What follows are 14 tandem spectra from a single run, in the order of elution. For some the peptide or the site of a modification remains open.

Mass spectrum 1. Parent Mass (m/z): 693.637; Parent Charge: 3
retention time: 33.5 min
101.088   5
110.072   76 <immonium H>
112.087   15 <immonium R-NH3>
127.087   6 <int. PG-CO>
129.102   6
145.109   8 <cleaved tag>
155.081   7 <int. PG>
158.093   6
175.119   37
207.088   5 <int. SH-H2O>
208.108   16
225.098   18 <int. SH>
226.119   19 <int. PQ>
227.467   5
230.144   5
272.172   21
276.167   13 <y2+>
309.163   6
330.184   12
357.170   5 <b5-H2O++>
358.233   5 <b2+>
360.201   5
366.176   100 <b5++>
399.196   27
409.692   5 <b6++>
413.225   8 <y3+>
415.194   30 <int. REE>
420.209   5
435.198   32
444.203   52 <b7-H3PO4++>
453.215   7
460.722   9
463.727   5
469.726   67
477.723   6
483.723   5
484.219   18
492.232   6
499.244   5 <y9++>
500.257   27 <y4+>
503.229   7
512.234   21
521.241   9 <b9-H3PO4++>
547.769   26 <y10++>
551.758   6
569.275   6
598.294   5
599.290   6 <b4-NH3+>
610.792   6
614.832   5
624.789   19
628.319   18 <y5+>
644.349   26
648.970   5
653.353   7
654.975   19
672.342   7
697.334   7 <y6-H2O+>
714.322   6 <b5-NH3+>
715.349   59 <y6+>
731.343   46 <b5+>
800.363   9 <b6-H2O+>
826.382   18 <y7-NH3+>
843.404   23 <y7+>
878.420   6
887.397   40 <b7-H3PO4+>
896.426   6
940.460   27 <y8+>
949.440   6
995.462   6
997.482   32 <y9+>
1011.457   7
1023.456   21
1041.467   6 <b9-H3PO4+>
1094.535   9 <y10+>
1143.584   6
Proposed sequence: (itraq4)-GREEDSS(ph)PGPQSQSHRT
Reliability: 98%

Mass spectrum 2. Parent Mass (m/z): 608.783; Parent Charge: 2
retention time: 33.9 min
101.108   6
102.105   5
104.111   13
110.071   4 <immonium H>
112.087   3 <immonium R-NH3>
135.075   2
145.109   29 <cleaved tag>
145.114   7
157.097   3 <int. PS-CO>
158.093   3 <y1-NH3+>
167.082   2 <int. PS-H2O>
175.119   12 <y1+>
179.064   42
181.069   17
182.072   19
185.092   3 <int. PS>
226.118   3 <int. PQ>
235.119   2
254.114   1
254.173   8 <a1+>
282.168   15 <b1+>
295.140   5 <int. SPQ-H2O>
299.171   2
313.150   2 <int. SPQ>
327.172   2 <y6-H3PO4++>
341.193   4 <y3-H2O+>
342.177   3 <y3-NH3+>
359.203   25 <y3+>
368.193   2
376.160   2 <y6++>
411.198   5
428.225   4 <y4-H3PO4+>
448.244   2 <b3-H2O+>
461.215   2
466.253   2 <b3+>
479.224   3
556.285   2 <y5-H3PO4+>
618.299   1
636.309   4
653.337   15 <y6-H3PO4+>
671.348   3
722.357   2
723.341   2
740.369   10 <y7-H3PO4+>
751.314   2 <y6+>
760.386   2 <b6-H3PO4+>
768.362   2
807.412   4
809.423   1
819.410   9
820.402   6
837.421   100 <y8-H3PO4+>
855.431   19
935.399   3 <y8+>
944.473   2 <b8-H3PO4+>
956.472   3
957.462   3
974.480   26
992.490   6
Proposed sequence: (itraq4)-HPSPQS(ph)PSR
Reliability: 99%

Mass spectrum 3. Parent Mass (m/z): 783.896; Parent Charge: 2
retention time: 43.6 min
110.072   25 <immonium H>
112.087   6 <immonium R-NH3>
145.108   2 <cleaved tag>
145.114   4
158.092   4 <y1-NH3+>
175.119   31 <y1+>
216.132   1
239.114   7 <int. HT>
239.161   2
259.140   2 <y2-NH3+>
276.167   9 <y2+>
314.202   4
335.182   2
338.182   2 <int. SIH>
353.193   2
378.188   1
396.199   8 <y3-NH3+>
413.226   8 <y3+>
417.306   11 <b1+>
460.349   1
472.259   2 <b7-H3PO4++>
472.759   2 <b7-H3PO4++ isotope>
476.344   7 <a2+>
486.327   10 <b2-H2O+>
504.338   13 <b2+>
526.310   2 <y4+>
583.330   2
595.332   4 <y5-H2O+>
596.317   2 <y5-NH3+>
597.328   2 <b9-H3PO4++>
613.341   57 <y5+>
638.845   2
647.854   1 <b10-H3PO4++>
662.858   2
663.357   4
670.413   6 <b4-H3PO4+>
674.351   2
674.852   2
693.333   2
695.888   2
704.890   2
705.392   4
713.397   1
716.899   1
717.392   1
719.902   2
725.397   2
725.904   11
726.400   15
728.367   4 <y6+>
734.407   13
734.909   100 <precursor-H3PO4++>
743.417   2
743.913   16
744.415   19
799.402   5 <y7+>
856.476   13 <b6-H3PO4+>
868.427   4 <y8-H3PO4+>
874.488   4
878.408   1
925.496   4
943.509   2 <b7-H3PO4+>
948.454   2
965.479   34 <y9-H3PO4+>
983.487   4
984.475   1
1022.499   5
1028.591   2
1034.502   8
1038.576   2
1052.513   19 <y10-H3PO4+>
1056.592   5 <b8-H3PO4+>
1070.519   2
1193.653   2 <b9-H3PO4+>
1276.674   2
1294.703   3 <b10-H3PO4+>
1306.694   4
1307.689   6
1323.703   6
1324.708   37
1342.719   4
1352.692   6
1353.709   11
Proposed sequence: (itraq4)-K(itraq4)SPS(ph)ADSIHTR
Reliability: 98%

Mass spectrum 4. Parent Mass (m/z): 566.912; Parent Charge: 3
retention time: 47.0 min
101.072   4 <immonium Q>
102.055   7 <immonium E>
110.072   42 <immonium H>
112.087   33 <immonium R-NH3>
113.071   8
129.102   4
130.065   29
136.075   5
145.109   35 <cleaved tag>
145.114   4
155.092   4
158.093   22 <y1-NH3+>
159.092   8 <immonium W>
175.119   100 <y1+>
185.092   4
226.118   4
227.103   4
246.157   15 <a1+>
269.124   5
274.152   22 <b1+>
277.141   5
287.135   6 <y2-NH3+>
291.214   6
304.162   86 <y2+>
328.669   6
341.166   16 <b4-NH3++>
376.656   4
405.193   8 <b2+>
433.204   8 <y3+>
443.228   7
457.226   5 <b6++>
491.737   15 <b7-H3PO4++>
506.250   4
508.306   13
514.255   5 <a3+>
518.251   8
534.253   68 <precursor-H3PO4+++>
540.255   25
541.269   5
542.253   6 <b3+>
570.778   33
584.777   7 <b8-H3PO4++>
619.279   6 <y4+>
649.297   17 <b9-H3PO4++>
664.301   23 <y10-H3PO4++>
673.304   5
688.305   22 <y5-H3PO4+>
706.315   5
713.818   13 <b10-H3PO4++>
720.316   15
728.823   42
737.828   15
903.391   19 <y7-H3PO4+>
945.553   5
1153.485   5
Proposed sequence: (itraq4)-EMHRSQS(ph)WEER
Reliability: 90%
Other candidates: (itraq4)-EMHRS(ph)QSWEER (prob. 10%)
The site of the modification is ambiguous.

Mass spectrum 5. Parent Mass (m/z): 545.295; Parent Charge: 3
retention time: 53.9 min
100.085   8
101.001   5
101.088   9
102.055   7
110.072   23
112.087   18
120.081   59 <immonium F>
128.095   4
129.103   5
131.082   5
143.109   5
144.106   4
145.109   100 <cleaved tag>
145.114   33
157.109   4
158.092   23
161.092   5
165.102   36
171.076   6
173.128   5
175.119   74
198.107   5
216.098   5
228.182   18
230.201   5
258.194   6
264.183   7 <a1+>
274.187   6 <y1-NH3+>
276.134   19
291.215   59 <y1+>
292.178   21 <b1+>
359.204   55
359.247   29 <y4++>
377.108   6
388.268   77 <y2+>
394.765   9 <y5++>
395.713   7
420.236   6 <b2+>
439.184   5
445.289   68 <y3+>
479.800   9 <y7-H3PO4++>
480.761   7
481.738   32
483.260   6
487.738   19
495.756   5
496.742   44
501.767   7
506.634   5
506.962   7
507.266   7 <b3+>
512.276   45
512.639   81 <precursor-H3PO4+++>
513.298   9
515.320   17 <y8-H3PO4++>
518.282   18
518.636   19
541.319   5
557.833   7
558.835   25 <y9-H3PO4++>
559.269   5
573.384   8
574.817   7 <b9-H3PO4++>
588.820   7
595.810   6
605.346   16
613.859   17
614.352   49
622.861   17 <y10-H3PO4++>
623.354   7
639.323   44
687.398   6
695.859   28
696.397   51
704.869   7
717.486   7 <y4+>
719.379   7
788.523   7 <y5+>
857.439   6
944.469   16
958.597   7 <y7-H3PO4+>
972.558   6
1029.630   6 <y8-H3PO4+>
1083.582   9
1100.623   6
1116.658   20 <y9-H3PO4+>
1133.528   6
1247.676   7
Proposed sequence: (itraq4)-FQSAS(ph)TAK(itraq4)GPK(itraq4)
Reliability: 75%
Other candidates: (itraq4)-FQSAST(ph)AK(itraq4)GPK(itraq4) (prob. 20%)
The site of the modification is ambiguous.

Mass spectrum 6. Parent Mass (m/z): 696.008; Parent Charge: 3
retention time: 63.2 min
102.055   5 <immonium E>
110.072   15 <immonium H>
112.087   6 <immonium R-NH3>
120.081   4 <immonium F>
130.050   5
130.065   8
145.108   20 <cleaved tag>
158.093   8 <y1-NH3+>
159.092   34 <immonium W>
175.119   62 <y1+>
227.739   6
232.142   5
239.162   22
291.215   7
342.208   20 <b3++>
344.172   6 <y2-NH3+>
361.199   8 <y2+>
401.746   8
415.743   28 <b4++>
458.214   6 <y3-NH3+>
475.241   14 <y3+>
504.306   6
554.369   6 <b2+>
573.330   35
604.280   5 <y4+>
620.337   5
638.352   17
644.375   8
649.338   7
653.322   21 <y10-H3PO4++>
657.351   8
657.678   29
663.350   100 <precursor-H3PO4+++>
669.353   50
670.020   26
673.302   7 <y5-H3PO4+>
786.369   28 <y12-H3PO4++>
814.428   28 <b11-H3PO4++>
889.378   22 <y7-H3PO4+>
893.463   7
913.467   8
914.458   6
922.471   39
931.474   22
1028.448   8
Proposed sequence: (itraq4)-K(itraq4)HEFIRSES(ph)ENWR
Reliability: 90%
Other candidates: (itraq4)-K(itraq4)HEFIRS(ph)ESENWR (prob. 5%)
The site of the modification is ambiguous.

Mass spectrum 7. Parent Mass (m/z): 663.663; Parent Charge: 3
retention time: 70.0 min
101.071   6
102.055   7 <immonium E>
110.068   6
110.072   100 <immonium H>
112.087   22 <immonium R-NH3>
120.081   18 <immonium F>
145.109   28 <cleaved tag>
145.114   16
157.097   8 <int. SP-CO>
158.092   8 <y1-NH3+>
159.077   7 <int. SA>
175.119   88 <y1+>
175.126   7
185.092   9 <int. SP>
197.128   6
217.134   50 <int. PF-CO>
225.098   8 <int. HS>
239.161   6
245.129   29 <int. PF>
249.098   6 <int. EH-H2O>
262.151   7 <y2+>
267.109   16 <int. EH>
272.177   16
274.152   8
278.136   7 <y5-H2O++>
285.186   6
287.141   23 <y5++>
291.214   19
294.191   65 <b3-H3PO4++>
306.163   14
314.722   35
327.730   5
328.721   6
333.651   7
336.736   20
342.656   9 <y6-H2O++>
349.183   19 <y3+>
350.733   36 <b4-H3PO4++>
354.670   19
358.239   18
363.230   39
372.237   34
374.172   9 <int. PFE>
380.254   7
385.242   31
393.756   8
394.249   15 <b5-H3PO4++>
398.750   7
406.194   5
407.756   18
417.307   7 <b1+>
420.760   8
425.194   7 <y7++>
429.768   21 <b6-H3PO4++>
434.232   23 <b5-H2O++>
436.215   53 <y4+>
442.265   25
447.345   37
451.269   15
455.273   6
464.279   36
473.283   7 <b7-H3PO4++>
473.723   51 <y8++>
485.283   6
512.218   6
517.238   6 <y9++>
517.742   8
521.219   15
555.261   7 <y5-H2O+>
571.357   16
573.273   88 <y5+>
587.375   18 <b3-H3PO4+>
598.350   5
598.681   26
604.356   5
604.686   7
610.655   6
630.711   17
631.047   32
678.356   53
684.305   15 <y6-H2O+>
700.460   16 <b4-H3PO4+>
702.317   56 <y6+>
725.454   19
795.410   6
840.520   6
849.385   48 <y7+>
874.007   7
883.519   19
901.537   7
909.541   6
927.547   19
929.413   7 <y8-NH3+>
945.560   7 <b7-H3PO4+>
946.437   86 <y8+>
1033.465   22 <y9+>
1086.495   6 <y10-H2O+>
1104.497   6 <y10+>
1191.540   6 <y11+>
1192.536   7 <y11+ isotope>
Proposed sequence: (itraq4)-K(itraq4)TS(ph)LSASPFEHSSSR
Reliability: 90%
Other candidates: (itraq4)-K(itraq4)T(ph)SLSASPFEHSSSR (prob. 10%)
The site of the modification is ambiguous.

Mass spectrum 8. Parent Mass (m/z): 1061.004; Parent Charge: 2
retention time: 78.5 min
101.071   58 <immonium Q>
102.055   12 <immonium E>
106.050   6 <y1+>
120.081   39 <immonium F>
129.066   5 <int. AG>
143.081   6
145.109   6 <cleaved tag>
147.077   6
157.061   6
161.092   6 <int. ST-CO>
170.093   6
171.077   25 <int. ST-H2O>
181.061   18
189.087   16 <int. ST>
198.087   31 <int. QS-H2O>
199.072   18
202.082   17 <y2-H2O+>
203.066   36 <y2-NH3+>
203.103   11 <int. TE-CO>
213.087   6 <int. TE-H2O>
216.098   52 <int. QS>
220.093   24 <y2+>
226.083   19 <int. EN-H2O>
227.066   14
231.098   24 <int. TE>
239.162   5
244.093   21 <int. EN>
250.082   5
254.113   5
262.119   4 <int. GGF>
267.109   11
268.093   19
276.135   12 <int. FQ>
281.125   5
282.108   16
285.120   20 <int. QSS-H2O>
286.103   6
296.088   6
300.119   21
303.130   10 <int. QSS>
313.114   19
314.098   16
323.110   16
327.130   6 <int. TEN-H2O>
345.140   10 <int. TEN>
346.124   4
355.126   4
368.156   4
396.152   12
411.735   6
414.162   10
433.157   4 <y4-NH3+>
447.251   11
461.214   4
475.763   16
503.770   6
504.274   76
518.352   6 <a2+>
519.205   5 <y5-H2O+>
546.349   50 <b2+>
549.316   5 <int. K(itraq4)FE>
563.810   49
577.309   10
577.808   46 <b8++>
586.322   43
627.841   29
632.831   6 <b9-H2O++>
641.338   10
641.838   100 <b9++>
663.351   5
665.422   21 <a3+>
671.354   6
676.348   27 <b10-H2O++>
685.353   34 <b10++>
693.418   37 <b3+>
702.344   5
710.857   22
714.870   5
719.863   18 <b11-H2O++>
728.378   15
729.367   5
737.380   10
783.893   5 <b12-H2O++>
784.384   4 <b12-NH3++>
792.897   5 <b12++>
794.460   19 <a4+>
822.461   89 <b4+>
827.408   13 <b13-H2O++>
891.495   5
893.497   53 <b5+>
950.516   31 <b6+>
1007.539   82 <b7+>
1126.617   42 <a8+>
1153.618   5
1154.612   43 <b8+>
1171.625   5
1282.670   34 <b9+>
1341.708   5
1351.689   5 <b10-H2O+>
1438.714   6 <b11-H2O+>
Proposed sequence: (itraq4)-EK(itraq4)FEAGGFQSSQSTENS
Reliability: 99%

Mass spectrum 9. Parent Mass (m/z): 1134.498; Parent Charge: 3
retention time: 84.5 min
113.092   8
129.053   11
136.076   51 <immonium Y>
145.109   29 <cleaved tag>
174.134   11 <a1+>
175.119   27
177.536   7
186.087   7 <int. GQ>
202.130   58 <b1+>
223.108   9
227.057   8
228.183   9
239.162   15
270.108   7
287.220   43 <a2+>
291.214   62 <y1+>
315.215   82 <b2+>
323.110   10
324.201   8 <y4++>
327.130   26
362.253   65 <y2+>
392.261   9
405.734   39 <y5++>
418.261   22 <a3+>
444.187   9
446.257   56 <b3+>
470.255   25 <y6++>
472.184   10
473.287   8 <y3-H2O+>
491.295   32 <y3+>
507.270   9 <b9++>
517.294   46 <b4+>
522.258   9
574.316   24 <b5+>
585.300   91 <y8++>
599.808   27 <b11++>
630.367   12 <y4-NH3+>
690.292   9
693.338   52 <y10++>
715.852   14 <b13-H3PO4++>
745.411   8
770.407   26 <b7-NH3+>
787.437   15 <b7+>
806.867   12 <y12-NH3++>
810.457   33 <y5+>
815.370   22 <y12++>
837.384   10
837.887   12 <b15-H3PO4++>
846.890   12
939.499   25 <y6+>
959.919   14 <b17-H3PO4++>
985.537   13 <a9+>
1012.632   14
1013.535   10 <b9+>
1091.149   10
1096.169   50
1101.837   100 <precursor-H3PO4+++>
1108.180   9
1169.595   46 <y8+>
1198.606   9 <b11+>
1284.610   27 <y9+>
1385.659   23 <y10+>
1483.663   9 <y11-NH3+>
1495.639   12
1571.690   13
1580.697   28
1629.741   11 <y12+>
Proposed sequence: (itraq4)-GLMAGGRPEGQYS(ph)EDEDTDTEEYREAK(itraq4)
Reliability: 99%

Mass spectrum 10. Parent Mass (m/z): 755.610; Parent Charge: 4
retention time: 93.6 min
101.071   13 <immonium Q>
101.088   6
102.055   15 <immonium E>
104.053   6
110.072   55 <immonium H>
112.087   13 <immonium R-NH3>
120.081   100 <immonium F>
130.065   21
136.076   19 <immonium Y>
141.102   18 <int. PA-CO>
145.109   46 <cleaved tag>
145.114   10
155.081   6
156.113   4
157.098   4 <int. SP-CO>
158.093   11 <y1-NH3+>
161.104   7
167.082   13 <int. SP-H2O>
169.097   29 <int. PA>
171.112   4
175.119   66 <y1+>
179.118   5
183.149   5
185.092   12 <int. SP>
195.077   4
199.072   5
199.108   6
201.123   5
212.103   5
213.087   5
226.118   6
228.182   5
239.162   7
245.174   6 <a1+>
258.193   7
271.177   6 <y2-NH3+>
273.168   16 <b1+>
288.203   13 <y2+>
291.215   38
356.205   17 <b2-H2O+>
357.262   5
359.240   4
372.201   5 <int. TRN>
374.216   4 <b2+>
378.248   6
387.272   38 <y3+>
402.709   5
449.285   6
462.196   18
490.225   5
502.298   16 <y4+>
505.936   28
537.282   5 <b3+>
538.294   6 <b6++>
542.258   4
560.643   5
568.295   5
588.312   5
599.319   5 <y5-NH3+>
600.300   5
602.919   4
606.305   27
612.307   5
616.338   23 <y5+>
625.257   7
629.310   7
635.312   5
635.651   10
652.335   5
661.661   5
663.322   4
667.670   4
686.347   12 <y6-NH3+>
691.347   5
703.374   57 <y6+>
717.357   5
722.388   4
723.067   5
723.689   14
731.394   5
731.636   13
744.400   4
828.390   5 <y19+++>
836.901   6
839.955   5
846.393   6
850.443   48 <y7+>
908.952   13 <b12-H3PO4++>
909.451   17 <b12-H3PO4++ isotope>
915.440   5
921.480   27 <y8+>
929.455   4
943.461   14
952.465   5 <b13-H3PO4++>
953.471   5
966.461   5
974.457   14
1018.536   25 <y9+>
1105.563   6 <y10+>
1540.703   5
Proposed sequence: (itraq4)-QTYHK(itraq4)ETRNS(ph)WDSPAFSNDVIR
Reliability: 65%
Other candidates: (itraq4)-QTYHK(itraq4)ET(ph)RNSWDSPAFSNDVIR (prob. 30%)
The site of the modification is ambiguous.

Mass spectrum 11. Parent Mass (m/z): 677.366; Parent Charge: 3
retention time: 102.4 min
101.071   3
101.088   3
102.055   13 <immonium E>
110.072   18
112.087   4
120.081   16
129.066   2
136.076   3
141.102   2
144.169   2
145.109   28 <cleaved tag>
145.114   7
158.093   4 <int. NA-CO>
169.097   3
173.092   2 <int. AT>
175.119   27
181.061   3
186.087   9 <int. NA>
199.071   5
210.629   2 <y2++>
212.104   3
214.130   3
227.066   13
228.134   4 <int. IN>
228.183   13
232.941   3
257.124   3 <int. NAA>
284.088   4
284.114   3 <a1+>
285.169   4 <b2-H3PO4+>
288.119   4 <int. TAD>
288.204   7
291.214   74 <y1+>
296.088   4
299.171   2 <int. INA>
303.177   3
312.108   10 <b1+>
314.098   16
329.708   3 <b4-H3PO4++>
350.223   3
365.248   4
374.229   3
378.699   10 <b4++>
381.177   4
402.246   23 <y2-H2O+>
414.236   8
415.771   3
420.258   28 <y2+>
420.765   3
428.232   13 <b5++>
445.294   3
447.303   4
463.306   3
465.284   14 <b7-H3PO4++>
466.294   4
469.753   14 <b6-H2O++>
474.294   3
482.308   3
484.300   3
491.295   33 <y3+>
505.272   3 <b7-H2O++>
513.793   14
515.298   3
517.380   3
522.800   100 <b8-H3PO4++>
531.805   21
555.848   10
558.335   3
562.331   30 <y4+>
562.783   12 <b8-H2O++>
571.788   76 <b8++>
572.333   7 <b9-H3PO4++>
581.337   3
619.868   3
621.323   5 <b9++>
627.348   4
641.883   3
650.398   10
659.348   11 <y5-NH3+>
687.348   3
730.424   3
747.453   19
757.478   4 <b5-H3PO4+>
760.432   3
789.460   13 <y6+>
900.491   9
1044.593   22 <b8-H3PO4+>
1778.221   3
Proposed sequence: (itraq4)-S(ph)ATK(itraq4)VTADVINAAEK(itraq4)
Reliability: 90%
Other candidates: (itraq4)-SAT(ph)K(itraq4)VTADVINAAEK(itraq4) (prob. 5%)
The site of the modification is ambiguous.

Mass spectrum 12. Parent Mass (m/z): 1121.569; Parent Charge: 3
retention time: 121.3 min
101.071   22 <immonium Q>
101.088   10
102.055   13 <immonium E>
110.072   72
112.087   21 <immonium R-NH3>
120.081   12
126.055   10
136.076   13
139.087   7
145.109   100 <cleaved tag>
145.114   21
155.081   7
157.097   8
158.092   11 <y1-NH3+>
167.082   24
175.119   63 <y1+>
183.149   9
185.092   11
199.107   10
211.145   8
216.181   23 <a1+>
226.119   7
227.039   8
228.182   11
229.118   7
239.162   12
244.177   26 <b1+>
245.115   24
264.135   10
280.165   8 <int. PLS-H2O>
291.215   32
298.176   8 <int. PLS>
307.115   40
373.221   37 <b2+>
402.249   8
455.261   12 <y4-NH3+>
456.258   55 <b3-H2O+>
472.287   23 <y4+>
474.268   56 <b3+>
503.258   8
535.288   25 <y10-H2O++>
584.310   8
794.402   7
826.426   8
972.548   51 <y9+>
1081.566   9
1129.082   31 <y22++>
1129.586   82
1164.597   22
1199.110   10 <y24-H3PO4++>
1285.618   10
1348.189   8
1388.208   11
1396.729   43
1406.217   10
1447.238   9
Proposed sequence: (itraq4)-VETPPLSAS(ph)PPQQRPPGPGTGDSAQTLPSLR
Reliability: 55%
Other candidates: (itraq4)-VETPPLS(ph)ASPPQQRPPGPGTGDSAQTLPSLR (prob. 25%); (itraq4)-VET(ph)PPLSASPPQQRPPGPGTGDSAQTLPSLR (prob. 5%)
The site of the modification is ambiguous.

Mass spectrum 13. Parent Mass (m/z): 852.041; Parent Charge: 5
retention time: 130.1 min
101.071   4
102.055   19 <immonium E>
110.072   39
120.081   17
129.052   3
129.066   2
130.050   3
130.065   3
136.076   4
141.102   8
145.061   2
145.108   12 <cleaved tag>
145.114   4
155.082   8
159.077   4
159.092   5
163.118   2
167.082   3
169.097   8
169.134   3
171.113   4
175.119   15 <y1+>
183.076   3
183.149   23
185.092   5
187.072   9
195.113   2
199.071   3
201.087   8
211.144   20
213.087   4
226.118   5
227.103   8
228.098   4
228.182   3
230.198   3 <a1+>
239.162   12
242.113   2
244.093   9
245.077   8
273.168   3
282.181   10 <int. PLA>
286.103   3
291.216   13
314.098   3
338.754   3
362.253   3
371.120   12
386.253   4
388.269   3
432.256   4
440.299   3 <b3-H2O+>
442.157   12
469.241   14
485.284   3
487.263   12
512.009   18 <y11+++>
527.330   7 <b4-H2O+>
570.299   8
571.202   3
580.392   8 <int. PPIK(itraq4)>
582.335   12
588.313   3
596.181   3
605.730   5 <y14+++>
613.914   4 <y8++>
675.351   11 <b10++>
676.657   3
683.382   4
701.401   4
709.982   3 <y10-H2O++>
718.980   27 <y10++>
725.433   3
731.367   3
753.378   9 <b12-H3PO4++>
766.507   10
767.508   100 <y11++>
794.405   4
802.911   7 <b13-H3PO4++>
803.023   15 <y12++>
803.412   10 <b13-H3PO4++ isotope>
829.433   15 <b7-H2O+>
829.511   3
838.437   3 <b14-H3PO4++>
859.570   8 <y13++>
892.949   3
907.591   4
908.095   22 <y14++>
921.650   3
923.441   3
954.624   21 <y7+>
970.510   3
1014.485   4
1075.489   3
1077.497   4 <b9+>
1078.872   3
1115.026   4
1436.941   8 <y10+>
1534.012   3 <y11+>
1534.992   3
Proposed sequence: (itraq4)-ILSSMGNDDK(itraq4)SS(ph)VAGS(ph)EDAEPLAPPIK(itraq4)PIK(itraq4)PVTR
Reliability: 40%
Other candidates: (itraq4)-ILSSMGNDDK(itraq4)S(ph)SVAGS(ph)EDAEPLAPPIK(itraq4)PIK(itraq4)PVTR (prob. 30%); (itraq4)-ILS(ph)SMGNDDK(itraq4)SSVAGS(ph)EDAEPLAPPIK(itraq4)PIK(itraq4)PVTR (prob. 10%); other (prob. 20%)
The site of the modification is ambiguous.

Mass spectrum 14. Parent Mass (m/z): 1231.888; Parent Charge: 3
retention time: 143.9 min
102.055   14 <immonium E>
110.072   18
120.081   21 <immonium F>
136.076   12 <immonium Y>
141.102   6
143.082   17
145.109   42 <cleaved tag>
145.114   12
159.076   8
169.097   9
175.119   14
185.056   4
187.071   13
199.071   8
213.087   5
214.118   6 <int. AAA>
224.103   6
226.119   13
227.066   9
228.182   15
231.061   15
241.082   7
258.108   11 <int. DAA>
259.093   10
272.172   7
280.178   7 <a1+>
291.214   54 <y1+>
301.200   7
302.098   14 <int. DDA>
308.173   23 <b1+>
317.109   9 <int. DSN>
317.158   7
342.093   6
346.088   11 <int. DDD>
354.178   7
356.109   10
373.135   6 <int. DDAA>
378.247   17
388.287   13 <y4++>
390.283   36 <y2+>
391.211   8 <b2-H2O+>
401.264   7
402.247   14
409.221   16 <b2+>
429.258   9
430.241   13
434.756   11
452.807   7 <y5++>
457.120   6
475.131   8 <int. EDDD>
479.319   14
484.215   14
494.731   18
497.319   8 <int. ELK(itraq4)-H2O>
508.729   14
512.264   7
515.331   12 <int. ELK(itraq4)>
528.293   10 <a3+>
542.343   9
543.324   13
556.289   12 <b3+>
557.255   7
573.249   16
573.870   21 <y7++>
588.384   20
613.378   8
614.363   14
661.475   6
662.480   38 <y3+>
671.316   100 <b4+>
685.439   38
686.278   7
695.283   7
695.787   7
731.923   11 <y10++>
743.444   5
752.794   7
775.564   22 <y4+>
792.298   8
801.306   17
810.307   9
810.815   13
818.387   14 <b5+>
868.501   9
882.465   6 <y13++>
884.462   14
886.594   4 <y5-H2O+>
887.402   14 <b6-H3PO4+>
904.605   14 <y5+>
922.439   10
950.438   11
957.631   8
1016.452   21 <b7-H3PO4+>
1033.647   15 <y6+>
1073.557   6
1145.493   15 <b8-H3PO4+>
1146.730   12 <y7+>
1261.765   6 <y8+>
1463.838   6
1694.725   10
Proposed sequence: (itraq4)-YTFDFS(ph)EEEDDDAAAADDSNDLEELK(itraq4)VK(itraq4)
Reliability: 90%

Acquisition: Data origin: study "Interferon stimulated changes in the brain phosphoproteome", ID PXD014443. Material from Mus musculus was analysed. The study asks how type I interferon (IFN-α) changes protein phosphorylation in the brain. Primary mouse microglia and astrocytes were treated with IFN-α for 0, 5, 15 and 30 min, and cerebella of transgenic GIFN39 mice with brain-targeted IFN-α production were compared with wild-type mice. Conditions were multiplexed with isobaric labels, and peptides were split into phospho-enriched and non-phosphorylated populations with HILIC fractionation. Recorded for this sample: material: primary astrocytes; extract: singly phosphorylated peptides; fraction: 2. The protease used was trypsin. The instrument used was Q Exactive.